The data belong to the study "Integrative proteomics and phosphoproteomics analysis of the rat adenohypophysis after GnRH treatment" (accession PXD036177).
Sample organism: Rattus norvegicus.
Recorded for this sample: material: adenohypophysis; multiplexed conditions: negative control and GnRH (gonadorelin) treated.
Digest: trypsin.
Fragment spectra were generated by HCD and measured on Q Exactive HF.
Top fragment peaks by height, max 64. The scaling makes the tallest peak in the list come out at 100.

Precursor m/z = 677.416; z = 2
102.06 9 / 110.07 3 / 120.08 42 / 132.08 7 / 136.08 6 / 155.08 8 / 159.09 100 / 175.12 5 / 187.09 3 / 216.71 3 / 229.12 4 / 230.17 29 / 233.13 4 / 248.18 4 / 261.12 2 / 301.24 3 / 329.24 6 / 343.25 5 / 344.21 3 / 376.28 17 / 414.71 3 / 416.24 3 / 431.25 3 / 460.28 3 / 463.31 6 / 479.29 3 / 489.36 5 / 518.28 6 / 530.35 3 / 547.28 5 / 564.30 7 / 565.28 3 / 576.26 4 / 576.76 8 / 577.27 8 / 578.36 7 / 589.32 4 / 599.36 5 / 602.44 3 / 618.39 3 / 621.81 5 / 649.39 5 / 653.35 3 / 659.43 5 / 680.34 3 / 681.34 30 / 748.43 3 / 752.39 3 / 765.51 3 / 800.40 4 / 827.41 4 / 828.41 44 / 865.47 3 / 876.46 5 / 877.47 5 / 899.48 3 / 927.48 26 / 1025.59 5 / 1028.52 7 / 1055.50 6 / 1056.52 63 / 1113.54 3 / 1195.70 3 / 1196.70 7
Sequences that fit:
* (tmt)-VMEYLLK(tmt), 90%
Modified residues: a TMT 6/10/11-plex tag on the N-terminus and a TMT 6/10/11-plex tag on K7 | Formula: C58[13C]8H110N10[15N]2O15S | Intensity explained: 16% | Bond coverage: 6 of 6 | Neutral mass: 1352.817 Da
Matched peaks: {"102.06": "Imm-E", "136.08": "Imm-Y", "230.17": "intact tag", "301.24": "a1", "329.24": "b1", "376.28": "y1", "460.28": "b2", "489.36": "y2", "589.32": "b3", "602.44": "y3", "752.39": "b4", "765.51": "y4", "865.47": "b5", "1025.59": "y6"}